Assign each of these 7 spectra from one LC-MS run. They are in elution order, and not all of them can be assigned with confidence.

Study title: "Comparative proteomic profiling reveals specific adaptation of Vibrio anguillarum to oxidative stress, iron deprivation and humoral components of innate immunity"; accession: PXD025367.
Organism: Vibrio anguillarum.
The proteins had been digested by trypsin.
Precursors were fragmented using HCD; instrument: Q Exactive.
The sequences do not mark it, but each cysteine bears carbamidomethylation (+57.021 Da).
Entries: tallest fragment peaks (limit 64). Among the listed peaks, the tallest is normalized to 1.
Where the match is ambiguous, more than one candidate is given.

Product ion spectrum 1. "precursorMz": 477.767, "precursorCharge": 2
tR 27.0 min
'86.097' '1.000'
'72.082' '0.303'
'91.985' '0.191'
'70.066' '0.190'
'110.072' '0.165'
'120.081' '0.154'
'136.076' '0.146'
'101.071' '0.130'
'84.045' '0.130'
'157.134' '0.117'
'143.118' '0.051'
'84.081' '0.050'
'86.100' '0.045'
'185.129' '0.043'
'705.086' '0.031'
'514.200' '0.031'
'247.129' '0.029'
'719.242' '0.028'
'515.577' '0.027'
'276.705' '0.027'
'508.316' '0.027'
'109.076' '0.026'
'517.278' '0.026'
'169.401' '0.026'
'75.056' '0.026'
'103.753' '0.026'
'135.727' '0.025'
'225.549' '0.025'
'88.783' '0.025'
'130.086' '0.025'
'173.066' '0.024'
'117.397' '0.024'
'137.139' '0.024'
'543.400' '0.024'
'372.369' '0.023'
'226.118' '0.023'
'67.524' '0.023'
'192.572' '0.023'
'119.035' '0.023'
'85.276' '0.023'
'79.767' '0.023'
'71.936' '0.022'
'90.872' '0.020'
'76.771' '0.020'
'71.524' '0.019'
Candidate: unknown

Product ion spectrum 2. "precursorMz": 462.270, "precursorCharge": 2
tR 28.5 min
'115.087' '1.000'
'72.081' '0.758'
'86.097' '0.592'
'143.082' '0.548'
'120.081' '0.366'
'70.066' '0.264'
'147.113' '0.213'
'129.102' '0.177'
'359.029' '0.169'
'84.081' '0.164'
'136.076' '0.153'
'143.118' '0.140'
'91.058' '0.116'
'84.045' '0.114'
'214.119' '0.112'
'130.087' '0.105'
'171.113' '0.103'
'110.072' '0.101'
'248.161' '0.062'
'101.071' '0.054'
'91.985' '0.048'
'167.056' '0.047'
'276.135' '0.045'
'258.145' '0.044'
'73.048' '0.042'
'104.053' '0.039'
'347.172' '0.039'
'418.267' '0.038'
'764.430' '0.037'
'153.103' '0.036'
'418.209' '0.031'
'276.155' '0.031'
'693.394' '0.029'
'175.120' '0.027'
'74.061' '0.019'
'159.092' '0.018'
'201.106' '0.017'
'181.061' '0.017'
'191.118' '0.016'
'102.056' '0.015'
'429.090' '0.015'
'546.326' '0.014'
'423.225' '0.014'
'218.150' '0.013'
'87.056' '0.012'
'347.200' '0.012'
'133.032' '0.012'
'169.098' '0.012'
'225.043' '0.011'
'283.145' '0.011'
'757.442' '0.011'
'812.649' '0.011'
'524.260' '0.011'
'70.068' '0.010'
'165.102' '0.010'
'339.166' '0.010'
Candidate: no peptide assigned

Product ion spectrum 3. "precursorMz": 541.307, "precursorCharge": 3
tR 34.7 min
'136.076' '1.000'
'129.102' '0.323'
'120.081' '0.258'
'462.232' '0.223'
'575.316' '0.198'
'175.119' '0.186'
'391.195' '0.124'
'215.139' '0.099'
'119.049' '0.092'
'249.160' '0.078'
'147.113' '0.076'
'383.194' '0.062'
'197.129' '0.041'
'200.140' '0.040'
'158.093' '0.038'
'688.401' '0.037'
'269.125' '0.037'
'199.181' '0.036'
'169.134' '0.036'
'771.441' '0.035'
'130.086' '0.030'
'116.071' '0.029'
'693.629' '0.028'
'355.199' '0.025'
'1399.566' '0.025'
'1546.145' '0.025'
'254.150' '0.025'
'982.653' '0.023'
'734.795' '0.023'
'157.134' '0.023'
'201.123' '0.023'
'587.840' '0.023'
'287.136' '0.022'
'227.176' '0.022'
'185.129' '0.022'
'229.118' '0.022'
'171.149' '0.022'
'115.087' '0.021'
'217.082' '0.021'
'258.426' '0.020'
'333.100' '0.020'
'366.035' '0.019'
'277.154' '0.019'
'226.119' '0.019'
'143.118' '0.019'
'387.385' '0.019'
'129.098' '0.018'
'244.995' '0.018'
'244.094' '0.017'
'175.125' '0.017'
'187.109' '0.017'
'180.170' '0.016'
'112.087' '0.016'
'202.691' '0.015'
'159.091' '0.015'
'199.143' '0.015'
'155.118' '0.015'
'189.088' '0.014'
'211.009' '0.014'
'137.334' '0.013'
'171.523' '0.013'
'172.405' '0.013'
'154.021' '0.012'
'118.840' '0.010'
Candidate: KFPVGELYLLASER
Confidence: 90%
Monoisotopic mass: 1620.8875 Da
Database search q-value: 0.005
Peak annotations:
m/z 112.087: imm(R-NH3)
m/z 120.081: imm(F)
m/z 136.076: imm(Y)
m/z 157.134: LA-CO internal
m/z 158.093: y1-NH3
m/z 169.134: PV-CO internal
m/z 175.119: y1
m/z 185.129: LA internal
m/z 189.088: SE-CO internal
m/z 197.129: PV internal
m/z 199.181: LL-CO internal
m/z 217.082: SE internal
m/z 227.176: LL internal
m/z 249.160: LY-CO internal
m/z 254.150: PVG internal
m/z 277.154: LY internal
m/z 287.136: y2-NH3
m/z 383.194: PVGE internal
m/z 391.195: y3
m/z 462.232: y4
m/z 575.316: y5
m/z 688.401: y6
m/z 771.441: b7

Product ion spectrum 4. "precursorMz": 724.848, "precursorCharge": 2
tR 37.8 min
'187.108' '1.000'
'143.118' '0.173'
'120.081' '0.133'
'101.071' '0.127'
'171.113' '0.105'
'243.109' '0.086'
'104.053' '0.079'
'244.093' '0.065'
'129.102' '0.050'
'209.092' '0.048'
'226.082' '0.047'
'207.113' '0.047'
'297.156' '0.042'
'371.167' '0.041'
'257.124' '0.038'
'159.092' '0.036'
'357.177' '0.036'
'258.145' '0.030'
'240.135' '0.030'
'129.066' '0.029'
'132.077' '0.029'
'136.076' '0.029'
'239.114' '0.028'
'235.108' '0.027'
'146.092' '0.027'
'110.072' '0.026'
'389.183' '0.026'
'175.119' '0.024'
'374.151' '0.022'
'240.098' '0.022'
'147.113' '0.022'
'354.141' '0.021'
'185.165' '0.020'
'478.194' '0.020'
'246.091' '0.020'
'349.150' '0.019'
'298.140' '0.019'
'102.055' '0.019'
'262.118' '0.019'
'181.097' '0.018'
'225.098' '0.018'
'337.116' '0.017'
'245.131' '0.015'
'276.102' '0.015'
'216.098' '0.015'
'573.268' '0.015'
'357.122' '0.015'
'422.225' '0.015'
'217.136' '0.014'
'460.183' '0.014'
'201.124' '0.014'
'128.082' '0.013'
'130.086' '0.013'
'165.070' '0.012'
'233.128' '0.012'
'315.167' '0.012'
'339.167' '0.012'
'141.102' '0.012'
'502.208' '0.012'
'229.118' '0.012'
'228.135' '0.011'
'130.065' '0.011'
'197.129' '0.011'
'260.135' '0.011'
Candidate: unassigned

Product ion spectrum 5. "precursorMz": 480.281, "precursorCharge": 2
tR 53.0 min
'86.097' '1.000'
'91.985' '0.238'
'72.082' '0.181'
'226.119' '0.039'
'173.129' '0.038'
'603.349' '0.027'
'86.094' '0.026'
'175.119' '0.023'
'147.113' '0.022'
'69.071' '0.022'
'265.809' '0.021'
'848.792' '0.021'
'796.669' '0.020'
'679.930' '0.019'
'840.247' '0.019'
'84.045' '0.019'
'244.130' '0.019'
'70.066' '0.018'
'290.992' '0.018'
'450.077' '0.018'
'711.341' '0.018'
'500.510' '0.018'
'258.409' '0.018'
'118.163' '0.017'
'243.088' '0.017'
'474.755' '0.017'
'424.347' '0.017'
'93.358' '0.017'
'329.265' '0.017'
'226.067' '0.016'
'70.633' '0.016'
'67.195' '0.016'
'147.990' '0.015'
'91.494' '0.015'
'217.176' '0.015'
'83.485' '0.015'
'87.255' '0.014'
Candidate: no reliable match

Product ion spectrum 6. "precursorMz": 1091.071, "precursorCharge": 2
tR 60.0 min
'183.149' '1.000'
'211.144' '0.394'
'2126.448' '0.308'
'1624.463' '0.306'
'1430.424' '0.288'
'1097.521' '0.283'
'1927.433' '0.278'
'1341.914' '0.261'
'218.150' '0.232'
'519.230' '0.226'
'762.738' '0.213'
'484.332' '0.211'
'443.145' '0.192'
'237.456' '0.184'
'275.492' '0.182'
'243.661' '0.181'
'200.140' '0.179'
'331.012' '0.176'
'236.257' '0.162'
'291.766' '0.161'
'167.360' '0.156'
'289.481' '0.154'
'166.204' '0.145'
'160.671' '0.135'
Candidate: LPLGSNYLYGAYFIDYLAK
Confidence: 55%
Peak annotations:
m/z 183.149: a2
m/z 200.140: y2-H2O
m/z 211.144: b2
m/z 218.150: y2

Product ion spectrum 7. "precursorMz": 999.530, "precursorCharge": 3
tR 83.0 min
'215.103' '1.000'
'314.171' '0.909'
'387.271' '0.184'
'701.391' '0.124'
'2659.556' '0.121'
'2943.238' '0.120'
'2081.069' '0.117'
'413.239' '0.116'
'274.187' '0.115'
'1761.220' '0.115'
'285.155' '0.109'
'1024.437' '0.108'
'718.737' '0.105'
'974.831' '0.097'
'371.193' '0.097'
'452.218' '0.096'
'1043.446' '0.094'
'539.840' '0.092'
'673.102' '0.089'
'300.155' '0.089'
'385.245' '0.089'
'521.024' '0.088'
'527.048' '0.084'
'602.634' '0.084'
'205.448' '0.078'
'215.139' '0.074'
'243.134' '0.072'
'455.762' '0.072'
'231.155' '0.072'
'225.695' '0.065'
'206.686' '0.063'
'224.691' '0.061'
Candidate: DVVVGQVELATLEQVDGMIDAIQADLVR
Confidence: 60%
Peak annotations:
m/z 215.103: b2
m/z 215.139: TL internal
m/z 243.134: EL internal
m/z 274.187: y2
m/z 285.155: VGQ internal
m/z 300.155: IDA internal
m/z 314.171: b3
m/z 371.193: LEQ internal
m/z 385.245: a4
m/z 387.271: y3
m/z 413.239: b4
m/z 701.391: y6